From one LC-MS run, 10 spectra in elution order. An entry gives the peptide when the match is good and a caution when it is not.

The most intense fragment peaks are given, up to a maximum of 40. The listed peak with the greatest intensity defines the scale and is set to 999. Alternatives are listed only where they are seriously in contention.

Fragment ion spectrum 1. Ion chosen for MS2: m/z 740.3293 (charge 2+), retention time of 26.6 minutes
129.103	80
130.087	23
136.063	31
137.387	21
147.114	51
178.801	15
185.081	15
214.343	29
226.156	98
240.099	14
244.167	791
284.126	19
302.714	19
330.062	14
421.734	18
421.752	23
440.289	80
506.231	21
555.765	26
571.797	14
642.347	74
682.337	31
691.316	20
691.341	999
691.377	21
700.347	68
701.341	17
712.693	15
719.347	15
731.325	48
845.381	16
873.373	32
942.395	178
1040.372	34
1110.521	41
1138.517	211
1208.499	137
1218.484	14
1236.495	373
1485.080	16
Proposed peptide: [Gln->pyro-Glu]-QQSSSSRES[Phospho]PVPK, 0.85
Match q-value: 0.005; Precursor neutral mass: 1478.644 Da; Residues the ladder does not order: Q1-Q2, S3-E8, P10-V11
Matched peaks:
129.103	80	y1-H2O+
130.087	23	y1-NH3+
136.063	31	unknown
137.387	21	unknown
147.114	51	y1+
178.801	15	unknown
185.081	15	unknown
214.343	29	unknown
226.156	98	y2-H2O+
240.099	14	b2+
244.167	791	y2+
284.126	19	unknown
302.714	19	unknown
330.062	14	unknown
421.734	18	unknown
421.752	23	unknown
440.289	80	y4+
506.231	21	unknown
555.765	26	unknown
571.797	14	y11-H3PO4++
642.347	74	unknown
682.337	31	unknown
691.316	20	unknown
691.341	999	prec-H3PO4++
691.377	21	unknown
700.347	68	unknown
701.341	17	unknown
712.693	15	unknown
719.347	15	unknown
731.325	48	prec-H2O++
845.381	16	a8+
873.373	32	b8+
942.395	178	b9-H3PO4+
1040.372	34	b9+
1110.521	41	unknown
1138.517	211	b11-H3PO4+
1208.499	137	a11+
1218.484	14	b11-H2O+
1236.495	373	b11+
1485.080	16	unknown

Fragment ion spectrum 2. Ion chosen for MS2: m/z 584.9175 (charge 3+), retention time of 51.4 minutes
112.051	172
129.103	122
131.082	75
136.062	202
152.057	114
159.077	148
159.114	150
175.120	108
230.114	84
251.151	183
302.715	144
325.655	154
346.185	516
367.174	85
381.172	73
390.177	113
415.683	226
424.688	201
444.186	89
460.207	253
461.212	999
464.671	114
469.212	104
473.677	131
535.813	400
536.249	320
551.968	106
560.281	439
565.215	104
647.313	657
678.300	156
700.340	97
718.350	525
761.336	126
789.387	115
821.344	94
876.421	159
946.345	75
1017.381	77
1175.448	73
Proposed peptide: S[Phospho]RTAS[Phospho]LTSAASVDGNR, 0.50 / SRT[Phospho]AS[Phospho]LTSAASVDGNR, 0.25 / S[Phospho]RT[Phospho]ASLTSAASVDGNR, 0.20
These differ only in where the modification sits.
Precursor neutral mass: 1751.731 Da
Matched peaks (best match):
112.051	172	unknown
129.103	122	unknown
131.082	75	internal SA-CO
136.062	202	unknown
152.057	114	unknown
159.077	148	internal SA
159.114	150	unknown
175.120	108	y1+
230.114	84	internal SAA
251.151	183	unknown
302.715	144	unknown
325.655	154	unknown
346.185	516	y3+
367.174	85	unknown
381.172	73	unknown
390.177	113	b7-H3PO4++
415.683	226	unknown
424.688	201	unknown
444.186	89	y4-NH3+
460.207	253	unknown
461.212	999	y4+
464.671	114	unknown
469.212	104	b9-H3PO4++
473.677	131	b8-H2O++
535.813	400	unknown
536.249	320	unknown
551.968	106	unknown
560.281	439	y5+
565.215	104	b5-H3PO4+
647.313	657	y6+
678.300	156	b6-H3PO4+
700.340	97	y7-H2O+
718.350	525	y7+
761.336	126	unknown
789.387	115	y8+
821.344	94	unknown
876.421	159	y9+
946.345	75	b8-H2O+
1017.381	77	b9-H2O+
1175.448	73	b11-H2O+

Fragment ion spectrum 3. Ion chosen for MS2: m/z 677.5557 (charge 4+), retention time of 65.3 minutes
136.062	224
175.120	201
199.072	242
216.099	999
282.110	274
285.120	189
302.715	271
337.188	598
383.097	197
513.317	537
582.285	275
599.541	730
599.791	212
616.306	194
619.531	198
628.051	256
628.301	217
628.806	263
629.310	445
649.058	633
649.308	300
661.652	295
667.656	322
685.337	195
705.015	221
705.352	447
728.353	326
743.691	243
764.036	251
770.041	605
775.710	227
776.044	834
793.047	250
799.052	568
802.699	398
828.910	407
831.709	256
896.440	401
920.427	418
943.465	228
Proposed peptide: TNS[Phospho]PDLDTQSLSHSSGTDRDPLQR, 0.85
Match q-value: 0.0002; Precursor neutral mass: 2706.194 Da; Residues the ladder does not order: T1-N2, P4-D5, L6-L11, S12-H13, S14-D20, P21-Q23
Matched peaks:
136.062	224	unknown
175.120	201	y1+
199.072	242	b2-NH3+
216.099	999	b2+
282.110	274	unknown
285.120	189	b3-H3PO4+
302.715	271	unknown
337.188	598	unknown
383.097	197	b3+
513.317	537	y4+
582.285	275	unknown
599.541	730	unknown
599.791	212	unknown
616.306	194	y11++
619.531	198	unknown
628.051	256	unknown
628.301	217	unknown
628.806	263	unknown
629.310	445	unknown
649.058	633	unknown
649.308	300	unknown
661.652	295	unknown
667.656	322	unknown
685.337	195	unknown
705.015	221	y19+++
705.352	447	y19+++ 13C
728.353	326	y13++
743.691	243	unknown
764.036	251	unknown
770.041	605	unknown
775.710	227	y21+++
776.044	834	unknown
793.047	250	unknown
799.052	568	unknown
802.699	398	unknown
828.910	407	unknown
831.709	256	unknown
896.440	401	unknown
920.427	418	unknown
943.465	228	unknown

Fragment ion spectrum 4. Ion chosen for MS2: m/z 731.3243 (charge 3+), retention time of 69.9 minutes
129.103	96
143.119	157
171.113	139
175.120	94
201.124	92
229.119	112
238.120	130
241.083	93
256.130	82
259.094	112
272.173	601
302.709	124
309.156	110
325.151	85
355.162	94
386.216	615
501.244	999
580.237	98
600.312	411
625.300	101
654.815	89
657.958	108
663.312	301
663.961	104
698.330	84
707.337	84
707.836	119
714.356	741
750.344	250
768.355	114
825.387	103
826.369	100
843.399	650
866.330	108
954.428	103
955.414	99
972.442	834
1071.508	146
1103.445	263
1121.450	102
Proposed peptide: GLSS[Phospho]PEQSPGTVEENVDNPR, 0.50 / GLSSPEQS[Phospho]PGTVEENVDNPR, 0.35 / GLS[Phospho]SPEQSPGTVEENVDNPR, 0.10
These differ only in where the modification sits.
Precursor neutral mass: 2190.951 Da
Matched peaks (best match):
129.103	96	unknown
143.119	157	a2+
171.113	139	b2+
175.120	94	y1+
201.124	92	internal LS
229.119	112	internal VE
238.120	130	internal PGT-H2O
241.083	93	internal EE-H2O
256.130	82	internal PGT
259.094	112	internal EE
272.173	601	y2+
302.709	124	unknown
309.156	110	unknown
325.151	85	unknown
355.162	94	internal PEQ
386.216	615	y3+
501.244	999	y4+
580.237	98	unknown
600.312	411	y5+
625.300	101	unknown
654.815	89	y12-H2O++
657.958	108	unknown
663.312	301	unknown
663.961	104	unknown
698.330	84	y13-H2O++
707.337	84	y13++
707.836	119	y13++ 13C
714.356	741	y6+
750.344	250	unknown
768.355	114	b8-H3PO4+
825.387	103	y7-H2O+
826.369	100	y7-NH3+
843.399	650	y7+
866.330	108	b8+
954.428	103	y8-H2O+
955.414	99	y8-NH3+
972.442	834	y8+
1071.508	146	y9+
1103.445	263	b11-H2O+
1121.450	102	b11+

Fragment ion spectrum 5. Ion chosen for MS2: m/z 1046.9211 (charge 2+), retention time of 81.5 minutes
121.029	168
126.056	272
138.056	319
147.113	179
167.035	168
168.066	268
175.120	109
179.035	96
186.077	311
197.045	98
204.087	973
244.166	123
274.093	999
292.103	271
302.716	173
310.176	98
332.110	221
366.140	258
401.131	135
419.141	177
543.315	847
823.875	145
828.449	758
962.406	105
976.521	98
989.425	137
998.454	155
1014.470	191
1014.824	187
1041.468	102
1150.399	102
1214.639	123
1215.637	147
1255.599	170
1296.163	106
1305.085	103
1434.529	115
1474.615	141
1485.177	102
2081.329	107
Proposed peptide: DSESSNDDTS[Phospho]FPSTPEGIK, 0.45 / DSESSNDDT[Phospho]SFPSTPEGIK, 0.30 / DSESS[Phospho]NDDTSFPSTPEGIK, 0.10
These differ only in where the modification sits.
Precursor neutral mass: 2091.828 Da
Matched peaks (best match):
121.029	168	unknown
126.056	272	unknown
138.056	319	unknown
147.113	179	y1+
167.035	168	unknown
168.066	268	unknown
175.120	109	unknown
179.035	96	unknown
186.077	311	unknown
197.045	98	unknown
204.087	973	unknown
244.166	123	unknown
274.093	999	unknown
292.103	271	unknown
302.716	173	unknown
310.176	98	unknown
332.110	221	b3+
366.140	258	unknown
401.131	135	b4-H2O+
419.141	177	b4+
543.315	847	y5+
823.875	145	unknown
828.449	758	y8+
962.406	105	unknown
976.521	98	unknown
989.425	137	unknown
998.454	155	unknown
1014.470	191	unknown
1014.824	187	unknown
1041.468	102	unknown
1150.399	102	unknown
1214.639	123	unknown
1215.637	147	unknown
1255.599	170	unknown
1296.163	106	unknown
1305.085	103	unknown
1434.529	115	unknown
1474.615	141	unknown
1485.177	102	unknown
2081.329	107	unknown

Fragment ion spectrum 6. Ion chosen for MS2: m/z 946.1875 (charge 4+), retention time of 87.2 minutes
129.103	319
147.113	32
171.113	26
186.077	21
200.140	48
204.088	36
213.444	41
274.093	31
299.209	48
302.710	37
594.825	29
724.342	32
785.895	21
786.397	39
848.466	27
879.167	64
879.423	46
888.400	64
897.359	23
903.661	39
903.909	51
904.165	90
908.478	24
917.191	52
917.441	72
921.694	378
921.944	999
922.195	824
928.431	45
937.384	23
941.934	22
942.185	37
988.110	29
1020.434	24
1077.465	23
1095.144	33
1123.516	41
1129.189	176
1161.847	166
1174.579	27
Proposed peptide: VAKPDLVHQEAVDKEES[Phospho]YESSGEHESLTMESLK, 0.40 / VAKPDLVHQEAVDKEESYES[Phospho]SGEHESLTMESLK, 0.40 / VAKPDLVHQEAVDKEESYESS[Phospho]GEHESLTMESLK, 0.05
These differ only in where the modification sits.
Precursor neutral mass: 3780.721 Da
Matched peaks (best match):
129.103	319	y1-H2O+
147.113	32	y1+
171.113	26	b2+
186.077	21	unknown
200.140	48	unknown
204.088	36	unknown
213.444	41	unknown
274.093	31	unknown
299.209	48	b3+
302.710	37	unknown
594.825	29	b11++
724.342	32	y13++
785.895	21	unknown
786.397	39	unknown
848.466	27	unknown
879.167	64	unknown
879.423	46	unknown
888.400	64	unknown
897.359	23	unknown
903.661	39	y31++++
903.909	51	y31++++ 13C
904.165	90	y31++++ 13C2
908.478	24	y8+
917.191	52	unknown
917.441	72	unknown
921.694	378	prec-H3PO4++++
921.944	999	prec-H3PO4++++ 13C
922.195	824	prec-H3PO4++++ 13C2
928.431	45	unknown
937.384	23	unknown
941.934	22	prec-NH3++++
942.185	37	prec-NH3++++ 13C
988.110	29	unknown
1020.434	24	y26+++
1077.465	23	y19-H3PO4++
1095.144	33	unknown
1123.516	41	unknown
1129.189	176	unknown
1161.847	166	y30+++
1174.579	27	y10+

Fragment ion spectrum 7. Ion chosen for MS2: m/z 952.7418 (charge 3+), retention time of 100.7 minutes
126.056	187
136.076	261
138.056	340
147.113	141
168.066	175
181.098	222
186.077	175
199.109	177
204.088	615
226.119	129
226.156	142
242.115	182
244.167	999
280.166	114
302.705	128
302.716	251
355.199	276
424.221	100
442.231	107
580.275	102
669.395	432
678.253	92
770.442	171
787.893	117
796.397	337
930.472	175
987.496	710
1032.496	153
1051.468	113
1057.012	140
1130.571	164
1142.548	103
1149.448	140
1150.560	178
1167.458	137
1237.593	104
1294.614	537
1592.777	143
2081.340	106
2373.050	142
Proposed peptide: TAS[Phospho]ISSS[Phospho]PSEGTPTVGSYGC[Carbamidomethyl]TPQSLPK, 0.15 / TASISSS[Phospho]PSEGT[Phospho]PTVGSYGC[Carbamidomethyl]TPQSLPK, 0.15 / TASISSS[Phospho]PS[Phospho]EGTPTVGSYGC[Carbamidomethyl]TPQSLPK, 0.15 / T[Phospho]ASISSS[Phospho]PSEGTPTVGSYGC[Carbamidomethyl]TPQSLPK, 0.10
These differ only in where the modification sits.
Precursor neutral mass: 2855.204 Da
Matched peaks (best match):
126.056	187	unknown
136.076	261	immonium Y
138.056	340	unknown
147.113	141	y1+
168.066	175	unknown
181.098	222	internal TP-H2O
186.077	175	unknown
199.109	177	internal TP
204.088	615	unknown
226.119	129	internal PQ
226.156	142	y2-H2O+
242.115	182	b3-H3PO4+
244.167	999	y2+
280.166	114	unknown
302.705	128	unknown
302.716	251	unknown
355.199	276	b4-H3PO4+
424.221	100	unknown
442.231	107	b5-H3PO4+
580.275	102	unknown
669.395	432	y6+
678.253	92	unknown
770.442	171	y7+
787.893	117	unknown
796.397	337	y15++
930.472	175	y8+
987.496	710	y9+
1032.496	153	unknown
1051.468	113	unknown
1057.012	140	unknown
1130.571	164	unknown
1142.548	103	unknown
1149.448	140	unknown
1150.560	178	y10+
1167.458	137	b12-H3PO4+
1237.593	104	y11+
1294.614	537	y12+
1592.777	143	unknown
2081.340	106	unknown
2373.050	142	unknown

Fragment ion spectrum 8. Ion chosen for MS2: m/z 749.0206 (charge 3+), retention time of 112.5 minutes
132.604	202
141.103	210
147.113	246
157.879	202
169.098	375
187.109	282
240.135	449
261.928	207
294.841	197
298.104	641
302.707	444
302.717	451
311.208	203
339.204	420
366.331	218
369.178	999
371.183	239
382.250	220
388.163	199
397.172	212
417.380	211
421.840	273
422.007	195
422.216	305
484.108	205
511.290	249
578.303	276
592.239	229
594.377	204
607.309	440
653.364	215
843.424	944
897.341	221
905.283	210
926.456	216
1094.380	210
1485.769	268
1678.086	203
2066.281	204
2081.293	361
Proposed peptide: [Gln->pyro-Glu]-QADVPAAVTAAAATT[Phospho]PAAEDAAAK, 0.55
Precursor neutral mass: 2244.040 Da
Matched peaks:
132.604	202	unknown
141.103	210	unknown
147.113	246	y1+
157.879	202	unknown
169.098	375	unknown
187.109	282	unknown
240.135	449	internal PAA
261.928	207	unknown
294.841	197	unknown
298.104	641	b3+
302.707	444	unknown
302.717	451	unknown
311.208	203	unknown
339.204	420	internal VPAA
366.331	218	unknown
369.178	999	a4+
371.183	239	unknown
382.250	220	unknown
388.163	199	unknown
397.172	212	b4+
417.380	211	unknown
421.840	273	unknown
422.007	195	unknown
422.216	305	y9++
484.108	205	unknown
511.290	249	internal PAAVTA
578.303	276	unknown
592.239	229	unknown
594.377	204	unknown
607.309	440	unknown
653.364	215	unknown
843.424	944	y9+
897.341	221	unknown
905.283	210	unknown
926.456	216	y10-H3PO4+
1094.380	210	unknown
1485.769	268	unknown
1678.086	203	unknown
2066.281	204	unknown
2081.293	361	unknown

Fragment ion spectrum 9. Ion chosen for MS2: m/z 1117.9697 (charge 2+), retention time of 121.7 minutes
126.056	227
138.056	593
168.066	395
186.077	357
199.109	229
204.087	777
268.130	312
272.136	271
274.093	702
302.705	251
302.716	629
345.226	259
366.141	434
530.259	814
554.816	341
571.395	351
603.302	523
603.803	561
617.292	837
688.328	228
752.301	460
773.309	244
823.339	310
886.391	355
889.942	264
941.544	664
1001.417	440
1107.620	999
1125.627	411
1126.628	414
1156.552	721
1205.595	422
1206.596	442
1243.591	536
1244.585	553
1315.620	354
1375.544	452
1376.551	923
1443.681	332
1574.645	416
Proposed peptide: [Gln->pyro-Glu]-QWEAGS[Phospho]AGAASPEELASPEER, 0.75 / [Gln->pyro-Glu]-QWEAGSAGAAS[Phospho]PEELASPEER, 0.15
These differ only in where the modification sits.
Precursor neutral mass: 2233.925 Da
Matched peaks (best match):
126.056	227	unknown
138.056	593	unknown
168.066	395	unknown
186.077	357	unknown
199.109	229	unknown
204.087	777	unknown
268.130	312	unknown
272.136	271	unknown
274.093	702	unknown
302.705	251	unknown
302.716	629	unknown
345.226	259	unknown
366.141	434	unknown
530.259	814	y4+
554.816	341	unknown
571.395	351	unknown
603.302	523	unknown
603.803	561	unknown
617.292	837	y5+
688.328	228	y6+
752.301	460	b8-H3PO4+
773.309	244	unknown
823.339	310	b9-H3PO4+
886.391	355	unknown
889.942	264	unknown
941.544	664	unknown
1001.417	440	unknown
1107.620	999	unknown
1125.627	411	unknown
1126.628	414	unknown
1156.552	721	y10+
1205.595	422	unknown
1206.596	442	unknown
1243.591	536	y11+
1244.585	553	y11+ 13C
1315.620	354	unknown
1375.544	452	unknown
1376.551	923	unknown
1443.681	332	unknown
1574.645	416	unknown

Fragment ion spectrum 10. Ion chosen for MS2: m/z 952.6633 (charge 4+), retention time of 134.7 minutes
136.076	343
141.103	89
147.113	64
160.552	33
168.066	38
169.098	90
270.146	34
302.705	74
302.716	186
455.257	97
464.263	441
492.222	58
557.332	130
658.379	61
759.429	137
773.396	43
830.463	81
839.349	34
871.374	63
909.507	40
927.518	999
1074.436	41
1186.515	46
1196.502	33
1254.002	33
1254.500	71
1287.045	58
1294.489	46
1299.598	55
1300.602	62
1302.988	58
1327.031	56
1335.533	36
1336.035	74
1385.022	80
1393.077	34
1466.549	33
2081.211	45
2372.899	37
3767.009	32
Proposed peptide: GHDLS[Phospho]PLASDILTNTS[Phospho]GSM[Oxidation]DEGDDYLPATTPALEK, 0.30 / GHDLS[Phospho]PLASDILTNTSGS[Phospho]M[Oxidation]DEGDDYLPATTPALEK, 0.30 / GHDLS[Phospho]PLASDILTNT[Phospho]SGSM[Oxidation]DEGDDYLPATTPALEK, 0.15 / GHDLS[Phospho]PLASDILT[Phospho]NTSGSM[Oxidation]DEGDDYLPATTPALEK, 0.10
These differ only in where the modification sits.
Precursor neutral mass: 3806.624 Da
Matched peaks (best match):
136.076	343	immonium Y
141.103	89	internal PA-CO
147.113	64	y1+
160.552	33	unknown
168.066	38	unknown
169.098	90	internal PA
270.146	34	internal PAT
302.705	74	unknown
302.716	186	unknown
455.257	97	y9-H2O++
464.263	441	y9++
492.222	58	b5-H3PO4+
557.332	130	y5+
658.379	61	y6+
759.429	137	y7+
773.396	43	b8-H3PO4+
830.463	81	y8+
839.349	34	unknown
871.374	63	b8+
909.507	40	y9-H2O+
927.518	999	y9+
1074.436	41	unknown
1186.515	46	b11+
1196.502	33	unknown
1254.002	33	b24-H3PO4++
1254.500	71	b24-H3PO4++ 13C
1287.045	58	unknown
1294.489	46	b24-NH3++
1299.598	55	b12+
1300.602	62	b12+ 13C
1302.988	58	b24++
1327.031	56	unknown
1335.533	36	b25-H3PO4++
1336.035	74	b25-H3PO4++ 13C
1385.022	80	unknown
1393.077	34	unknown
1466.549	33	unknown
2081.211	45	unknown
2372.899	37	unknown
3767.009	32	unknown

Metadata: Source organism: Homo sapiens. The sample: material: brain tissue, perirhinal cortex; clinical group: Alzheimer's disease (Braak stage III-IV); extract: Fe(III)-IMAC phosphopeptide enrichment. Peptides were produced with trypsin as the protease. Fragmentation by HCD; spectra measured on Q Exactive HF.